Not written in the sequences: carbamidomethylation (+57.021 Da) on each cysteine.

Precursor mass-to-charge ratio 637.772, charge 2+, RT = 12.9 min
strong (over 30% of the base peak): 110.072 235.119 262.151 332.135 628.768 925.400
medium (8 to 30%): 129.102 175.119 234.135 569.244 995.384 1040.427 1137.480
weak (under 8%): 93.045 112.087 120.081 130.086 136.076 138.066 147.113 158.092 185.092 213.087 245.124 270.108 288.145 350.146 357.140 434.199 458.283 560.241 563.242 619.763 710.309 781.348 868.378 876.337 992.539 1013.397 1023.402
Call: HPDGSAFEGDSR (0.99)
Modified residues: none | Elemental formula: C52H75N17O21 | Share of listed intensity explained: 89% | Bond coverage: 10 of 11 | Stretches of unproven order: G9-D10
Interpreted peaks: 175.12: y1; 262.15: y2; 434.20: y4; 563.24: y5; 710.31: y6; 781.35: y7; 868.38: y8; 925.40: y9; 1040.43: y10; 1137.48: y11; 569.24: y11++; 235.12: b2; 350.15: b3; 1013.40: b10; 158.09: y1-NH3; 245.12: y2-NH3; 1023.40: y10-NH3; 560.24: y11-H2O++; 332.14: b3-H2O; 995.38: b10-H2O; 628.77: precursor-H2O++; 185.09: int PD-CO; 213.09: int PD; 270.11: int PDG; 357.14: int PDGS; 110.07: immonium H; 112.09: immonium R-NH3; 120.08: immonium F

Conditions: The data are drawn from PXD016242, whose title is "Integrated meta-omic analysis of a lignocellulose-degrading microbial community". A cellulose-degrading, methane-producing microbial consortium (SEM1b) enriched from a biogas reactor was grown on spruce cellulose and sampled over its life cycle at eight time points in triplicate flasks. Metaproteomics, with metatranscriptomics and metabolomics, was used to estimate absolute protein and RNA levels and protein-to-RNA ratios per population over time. For digestion, trypsin was used. The peptide ions were fragmented by HCD; the mass spectrometer was Q Exactive.